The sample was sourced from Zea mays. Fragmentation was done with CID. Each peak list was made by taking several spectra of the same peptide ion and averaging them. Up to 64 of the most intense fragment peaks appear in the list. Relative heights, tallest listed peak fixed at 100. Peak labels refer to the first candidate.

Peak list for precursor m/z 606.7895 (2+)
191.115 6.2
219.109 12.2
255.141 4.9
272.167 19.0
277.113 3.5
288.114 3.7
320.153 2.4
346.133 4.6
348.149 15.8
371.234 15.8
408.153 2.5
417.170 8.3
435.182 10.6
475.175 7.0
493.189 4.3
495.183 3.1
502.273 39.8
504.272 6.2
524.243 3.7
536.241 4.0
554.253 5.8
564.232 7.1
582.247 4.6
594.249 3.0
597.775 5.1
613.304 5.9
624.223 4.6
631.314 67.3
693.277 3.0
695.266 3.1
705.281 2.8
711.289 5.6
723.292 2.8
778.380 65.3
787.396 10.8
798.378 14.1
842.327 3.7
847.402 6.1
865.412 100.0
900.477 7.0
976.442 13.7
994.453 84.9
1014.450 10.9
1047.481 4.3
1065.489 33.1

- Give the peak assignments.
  {"191.12": "a2", "219.11": "b2", "255.14": "y2-NH3", "272.17": "y2", "277.11": "internal FE", "288.11": "internal AES", "320.15": "a3", "348.15": "b3", "371.23": "y3", "408.15": "internal FEM", "417.17": "b4-H2O", "435.18": "b4", "493.19": "internal ESFE", "495.18": "internal SFEM", "502.27": "y4", "524.24": "y9-H2O^2", "554.25": "a5", "564.23": "b5-H2O", "582.25": "b5", "597.78": "p-H2O^2", "613.30": "y5-H2O", "631.31": "y5", "693.28": "b6-H2O", "711.29": "b6", "778.38": "y6", "842.33": "b7", "847.40": "y7-H2O", "865.41": "y7", "976.44": "y8-H2O", "994.45": "y8", "1047.48": "y9-H2O", "1065.49": "y9"}

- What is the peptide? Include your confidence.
  FAESFEMVPR, near certain